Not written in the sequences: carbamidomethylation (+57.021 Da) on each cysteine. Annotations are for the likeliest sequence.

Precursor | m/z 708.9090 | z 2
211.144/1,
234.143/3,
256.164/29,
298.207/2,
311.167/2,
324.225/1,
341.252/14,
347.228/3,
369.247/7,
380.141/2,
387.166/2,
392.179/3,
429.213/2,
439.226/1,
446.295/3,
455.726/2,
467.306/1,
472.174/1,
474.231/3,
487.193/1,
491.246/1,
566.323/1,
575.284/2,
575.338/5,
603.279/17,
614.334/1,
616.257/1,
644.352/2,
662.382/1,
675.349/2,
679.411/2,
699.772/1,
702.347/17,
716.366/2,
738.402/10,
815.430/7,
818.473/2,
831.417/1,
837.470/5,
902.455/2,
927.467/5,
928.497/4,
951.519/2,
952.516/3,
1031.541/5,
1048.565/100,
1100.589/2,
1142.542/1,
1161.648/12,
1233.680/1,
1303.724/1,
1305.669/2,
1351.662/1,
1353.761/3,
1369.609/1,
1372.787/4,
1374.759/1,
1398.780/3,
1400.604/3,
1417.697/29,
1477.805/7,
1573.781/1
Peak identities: 211.14 (LP internal); 234.14 (y2); 256.16 (b3); 341.25 (a4); 347.23 (y3); 369.25 (b4); 392.18 (VYE internal); 446.30 (y4); 474.23 (PNVY internal); 491.25 (VYEV internal); 575.34 (y5); 603.28 (PNVYE internal); 662.38 (b7-17); 679.41 (b7); 702.35 (PNVYEV internal); 738.40 (y6); 837.47 (y7); 951.52 (y8); 1031.54 (y9-17); 1048.57 (y9); 1161.65 (y10); 1303.72 (y12)
Interpretation: LAALPNVYEVISK
Confidence: 99%
Molecular formula: C66H109N15O19
Monoisotopic mass: 1415.8024 Da
Cleavages seen: 10 of 12
Measured neutral mass: 1415.803 Da

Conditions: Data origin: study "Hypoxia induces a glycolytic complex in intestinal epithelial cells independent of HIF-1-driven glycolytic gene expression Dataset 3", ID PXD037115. Sample organism: Homo sapiens. Conditions of this sample: strain: Caco-2; material: cells. Peptides were produced with trypsin as the protease. What were the spectra measured on? Q Exactive. The software merged each recognised isotope cluster into one peak at charge 1.